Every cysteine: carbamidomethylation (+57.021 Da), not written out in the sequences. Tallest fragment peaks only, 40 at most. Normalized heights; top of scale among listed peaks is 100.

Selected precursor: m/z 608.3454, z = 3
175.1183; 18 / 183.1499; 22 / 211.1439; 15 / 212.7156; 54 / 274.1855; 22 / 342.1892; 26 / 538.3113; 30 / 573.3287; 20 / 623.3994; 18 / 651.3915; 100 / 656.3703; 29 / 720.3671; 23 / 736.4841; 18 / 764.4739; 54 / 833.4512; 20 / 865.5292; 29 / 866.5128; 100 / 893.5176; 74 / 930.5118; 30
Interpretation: RANPVLLEPLM(ox)AVEVR
How sure: very high
Elemental formula: C80H139N23O23S; Bond coverage: 10 of 15; Protein match: Elongation factor G (fusA, A0A4Y4B0X9); Location: 606-621; Observed mass: 1822.014 Da
Ion assignments: y1 = 175.12, internal PL-28 = 183.15, internal PL = 211.14, y2 = 274.19, b3 = 342.19, b5 = 538.31, y5 = 573.33, a6 = 623.40, b6 = 651.39, y6-64 = 656.37, y6 = 720.37, a7 = 736.48, b7 = 764.47, y7 = 833.45, b8 = 893.52, y8 = 930.51

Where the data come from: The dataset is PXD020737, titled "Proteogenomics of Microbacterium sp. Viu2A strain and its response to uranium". Source organism: Microbacterium sp. Sample conditions: strain: Viu2A. Peptides were generated by digestion with trypsin. Measurements were performed with Q Exactive HF as the instrument.